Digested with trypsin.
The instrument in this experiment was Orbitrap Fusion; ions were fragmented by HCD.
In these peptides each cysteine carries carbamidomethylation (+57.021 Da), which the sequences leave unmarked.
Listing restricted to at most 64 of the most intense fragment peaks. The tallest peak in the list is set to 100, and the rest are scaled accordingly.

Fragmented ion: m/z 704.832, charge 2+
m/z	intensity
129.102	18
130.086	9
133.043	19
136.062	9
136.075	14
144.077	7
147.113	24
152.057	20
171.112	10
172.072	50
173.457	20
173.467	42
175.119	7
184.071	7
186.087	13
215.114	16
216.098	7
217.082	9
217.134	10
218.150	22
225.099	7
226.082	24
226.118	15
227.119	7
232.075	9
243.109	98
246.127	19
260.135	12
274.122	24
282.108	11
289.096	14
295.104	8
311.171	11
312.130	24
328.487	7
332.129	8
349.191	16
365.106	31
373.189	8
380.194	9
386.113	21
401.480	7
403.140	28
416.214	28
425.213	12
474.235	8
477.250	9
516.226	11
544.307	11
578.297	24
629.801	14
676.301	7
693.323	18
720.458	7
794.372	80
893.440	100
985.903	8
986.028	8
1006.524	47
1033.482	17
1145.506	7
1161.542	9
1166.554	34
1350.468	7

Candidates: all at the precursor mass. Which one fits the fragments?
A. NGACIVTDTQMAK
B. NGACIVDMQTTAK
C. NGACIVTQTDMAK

A fits best.

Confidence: almost certain, 99%
Fragment annotation:
  147.113 y1
  218.150 y2
  349.191 y3
  477.250 y4
  578.297 y5
  693.323 y6
  794.372 y7
  893.440 y8
  1006.524 y9
  1166.554 y10
  172.072 b2
  243.109 b3
  403.140 b4
  516.226 b5
  129.102 y1-H2O
  130.086 y1-NH3
  676.301 y6-NH3
  225.099 b3-H2O
  226.082 b3-NH3
  386.113 b4-NH3
  144.077 a2
  215.114 a3
  217.082 internal TD
  232.075 internal AC
  246.127 internal CI-CO
  274.122 internal CI
  289.096 internal GAC
  373.189 internal CIV
  474.235 internal CIVT
  133.043 imm(C(cam))